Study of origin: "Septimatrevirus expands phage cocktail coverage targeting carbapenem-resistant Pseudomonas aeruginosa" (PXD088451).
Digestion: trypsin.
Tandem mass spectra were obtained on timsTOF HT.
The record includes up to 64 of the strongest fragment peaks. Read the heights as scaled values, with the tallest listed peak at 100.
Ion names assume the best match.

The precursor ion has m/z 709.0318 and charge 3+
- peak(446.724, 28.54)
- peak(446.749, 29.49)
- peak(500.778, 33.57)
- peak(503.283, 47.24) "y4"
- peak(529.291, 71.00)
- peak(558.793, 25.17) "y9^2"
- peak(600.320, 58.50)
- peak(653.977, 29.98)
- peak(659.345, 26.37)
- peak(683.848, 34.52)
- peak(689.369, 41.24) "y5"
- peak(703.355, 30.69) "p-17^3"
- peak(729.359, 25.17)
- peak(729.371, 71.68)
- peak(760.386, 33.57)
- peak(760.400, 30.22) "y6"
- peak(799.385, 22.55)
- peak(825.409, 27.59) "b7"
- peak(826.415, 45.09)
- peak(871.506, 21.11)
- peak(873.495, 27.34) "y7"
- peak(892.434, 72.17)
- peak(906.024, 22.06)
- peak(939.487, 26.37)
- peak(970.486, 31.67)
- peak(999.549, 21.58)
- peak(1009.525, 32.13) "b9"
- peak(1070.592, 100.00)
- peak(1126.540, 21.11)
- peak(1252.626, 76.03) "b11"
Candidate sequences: {"RDLLPDDIANELAWLQDK": "90%"}
Chemical formula: C94H149N25O31; Explained intensity: 29%; Cleavages seen: 6 of 17; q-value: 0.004; Order taken from the database: R1-D7, I8-A9, N10-E11, L15-K18